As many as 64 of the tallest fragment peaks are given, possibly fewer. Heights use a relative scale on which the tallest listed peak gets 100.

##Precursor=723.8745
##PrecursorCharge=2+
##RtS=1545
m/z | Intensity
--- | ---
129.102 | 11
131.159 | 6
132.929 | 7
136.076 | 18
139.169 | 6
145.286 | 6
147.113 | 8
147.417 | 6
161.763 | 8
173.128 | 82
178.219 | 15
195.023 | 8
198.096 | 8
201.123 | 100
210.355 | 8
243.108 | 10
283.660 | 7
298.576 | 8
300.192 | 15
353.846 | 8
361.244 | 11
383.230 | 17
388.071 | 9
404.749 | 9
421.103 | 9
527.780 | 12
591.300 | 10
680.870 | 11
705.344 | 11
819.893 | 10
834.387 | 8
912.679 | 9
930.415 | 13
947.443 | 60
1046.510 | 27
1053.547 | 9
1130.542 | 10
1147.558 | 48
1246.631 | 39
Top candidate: TVVTVNQNDDLTK
Confidence in the match: very high, 99%
Mods: none | Molecular formula: C60H103N17O24 | Theoretical neutral mass: 1445.7362 Da | Mass error: -1.2 ppm | Bonds covered: 8 of 12 | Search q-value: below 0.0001 | Protein: CBS domain containing protein (Fjoh_1068, A5FL09) | Protein's organism: Flavobacterium johnsoniae
Peak assignments:
129.102 y1-H2O
147.113 y1
173.128 a2
201.123 b2
243.108 NQ internal
300.192 b3
361.244 y3
383.230 b4-H2O
591.300 y5
705.344 y6
930.415 y8-NH3
947.443 y8
1046.510 y9
1130.542 y10-NH3
1147.558 y10
1246.631 y11

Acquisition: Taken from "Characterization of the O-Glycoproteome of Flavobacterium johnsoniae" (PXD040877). The sample was taken from Flavobacterium johnsoniae UW101. Proteins were digested with trypsin. Spectra from Orbitrap Fusion Lumos.